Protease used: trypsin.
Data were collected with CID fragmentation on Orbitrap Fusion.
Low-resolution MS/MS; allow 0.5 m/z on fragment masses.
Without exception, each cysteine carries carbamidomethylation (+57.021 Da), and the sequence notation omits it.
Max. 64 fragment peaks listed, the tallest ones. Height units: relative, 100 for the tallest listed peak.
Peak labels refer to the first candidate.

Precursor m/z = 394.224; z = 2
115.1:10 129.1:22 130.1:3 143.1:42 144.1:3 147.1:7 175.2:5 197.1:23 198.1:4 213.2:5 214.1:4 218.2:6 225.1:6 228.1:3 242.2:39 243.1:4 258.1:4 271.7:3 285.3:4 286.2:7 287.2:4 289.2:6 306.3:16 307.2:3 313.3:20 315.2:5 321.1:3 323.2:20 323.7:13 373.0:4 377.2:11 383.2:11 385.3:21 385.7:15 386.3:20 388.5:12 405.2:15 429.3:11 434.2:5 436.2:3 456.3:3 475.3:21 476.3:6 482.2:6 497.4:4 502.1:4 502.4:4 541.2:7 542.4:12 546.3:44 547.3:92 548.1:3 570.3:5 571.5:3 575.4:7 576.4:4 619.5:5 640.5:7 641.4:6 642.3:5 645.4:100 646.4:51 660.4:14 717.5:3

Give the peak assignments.
a2 at 115.1, y1-H2O at 129.1, b2 at 143.1, y1 at 147.1, y2 at 218.2, b3 at 242.2, y3 at 289.2, b4 at 313.3, y6 2+ at 323.2, p-H2O 2+ at 385.3, y4 at 475.3, y4 isotope at 476.3, a6 at 542.4, y5 at 546.3, b6 at 570.3, y6 at 645.4, y6 isotope at 646.4

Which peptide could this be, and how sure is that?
{"AAVAWAAK": "99%"}